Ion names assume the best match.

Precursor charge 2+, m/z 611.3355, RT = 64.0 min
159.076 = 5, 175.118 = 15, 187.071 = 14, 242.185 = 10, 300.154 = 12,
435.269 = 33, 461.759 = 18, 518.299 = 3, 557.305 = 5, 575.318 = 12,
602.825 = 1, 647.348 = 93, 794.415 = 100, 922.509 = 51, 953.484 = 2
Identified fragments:
mz,ion
175.118,y1
435.269,y3
647.348,y5
794.415,y6
922.509,y7
461.759,y7 2+
518.299,y8 2+
187.071,b2
300.154,b3
575.318,b5
557.305,b5-H2O
159.076,a2
602.825,precursor-NH3 2+
242.185,IK internal
Peptide: DAIKFPDFIR - confident
Elemental formula: C58H88N14O15; Calculated monoisotopic mass: 1220.6554 Da; Precursor error: +0.9 ppm; Matched intensity: 100%; Cleavages seen: 6 of 9; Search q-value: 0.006; Precursor neutral mass: 1220.656 Da; Order not fixed by the main ion series: D1-A2, P6-D7, F8-I9

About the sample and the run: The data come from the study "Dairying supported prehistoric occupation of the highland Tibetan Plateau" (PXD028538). Sample conditions: extract: SP3 protein extraction, tryptic peptides. Proteins were proteolysed with trypsin. The mass spectrometer was Q Exactive.